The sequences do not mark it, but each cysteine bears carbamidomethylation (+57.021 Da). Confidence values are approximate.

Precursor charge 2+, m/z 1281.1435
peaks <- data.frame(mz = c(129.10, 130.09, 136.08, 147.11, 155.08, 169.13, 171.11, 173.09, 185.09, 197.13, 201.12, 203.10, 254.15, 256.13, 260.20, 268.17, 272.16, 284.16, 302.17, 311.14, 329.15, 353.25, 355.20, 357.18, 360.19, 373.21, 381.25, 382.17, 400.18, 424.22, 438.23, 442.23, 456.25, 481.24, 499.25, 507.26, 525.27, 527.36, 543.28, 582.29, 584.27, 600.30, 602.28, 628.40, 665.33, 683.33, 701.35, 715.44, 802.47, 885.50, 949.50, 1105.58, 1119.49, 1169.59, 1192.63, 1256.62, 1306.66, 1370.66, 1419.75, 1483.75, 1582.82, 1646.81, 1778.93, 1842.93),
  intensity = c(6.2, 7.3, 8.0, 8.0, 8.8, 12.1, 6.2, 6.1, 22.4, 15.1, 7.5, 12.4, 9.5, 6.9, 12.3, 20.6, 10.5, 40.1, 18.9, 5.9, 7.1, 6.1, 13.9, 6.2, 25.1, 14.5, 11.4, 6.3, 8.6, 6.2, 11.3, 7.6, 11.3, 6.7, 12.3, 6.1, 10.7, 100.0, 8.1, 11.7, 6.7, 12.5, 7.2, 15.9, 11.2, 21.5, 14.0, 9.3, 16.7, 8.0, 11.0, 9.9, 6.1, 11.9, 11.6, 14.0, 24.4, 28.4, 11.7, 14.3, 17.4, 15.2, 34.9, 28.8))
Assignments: 147.11 is y1 +K; 260.20 is y2 +L; 527.36 is y5 +PGL; 628.40 is y6 +T; 715.44 is y7 +S; 802.47 is y8 +S; 949.50 is y9 +M(+15.99); 1169.59 is y11 +GY; 1256.62 is y12 +S; 1370.66 is y13 +N; 1483.75 is y14 +I; 1646.81 is y15 +Y; 1842.93 is y17 +PV; 203.10 is b2 +TT; 302.17 is b3 +V; 373.21 is b4 +A; 129.10 is y1-H2O; 130.09 is y1-NH3; 885.50 is y9-CH4SO; 1105.58 is y11-CH4SO; 1192.63 is y12-CH4SO; 1306.66 is y13-CH4SO; 1419.75 is y14-CH4SO; 1582.82 is y15-CH4SO; 1778.93 is y17-CH4SO; 185.09 is b2-H2O; 284.16 is b3-H2O; 355.20 is b4-H2O; 456.25 is b5-H2O; 543.28 is b6-H2O; 600.30 is b7-H2O; 701.35 is b8-H2O; 155.08 is internal PG; 169.13 is internal PV-CO; 171.11 is internal VA; 173.09 is internal AT; 197.13 is internal PV; 201.12 is internal TV; 254.15 is internal TVA-H2O; 256.13 is internal GTP; 268.17 is internal PGL; 272.16 is internal TVA; 360.19 is internal PVY; 381.25 is internal PGLL; 136.08 is immonium Y
Shortlist:
* TTVATSGTPVYINSGYM(+15.99)SSTPGLLK	near certain, 99%
Modifications: oxidation on M17
Monoisotopic mass: 2560.2731 Da
Precursor mass error: -0.2 ppm
Share of listed intensity explained: 82%
Residues the ladder does not order: T5-T8, P9-V10, G15-Y16, P21-L23

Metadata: Species in the dataset: Spodoptera frugiperda and Trichoplusia ni. Experimental condition: strain: Sf21; material: cells; extract: tryptic peptides, high pH reversed-phase prefractionated; method: MaxQuant Andromeda peak list, HCD FTMS. The protease here was trypsin. Where isotope peaks gave a fragment's charge, it was converted to its singly charged m/z.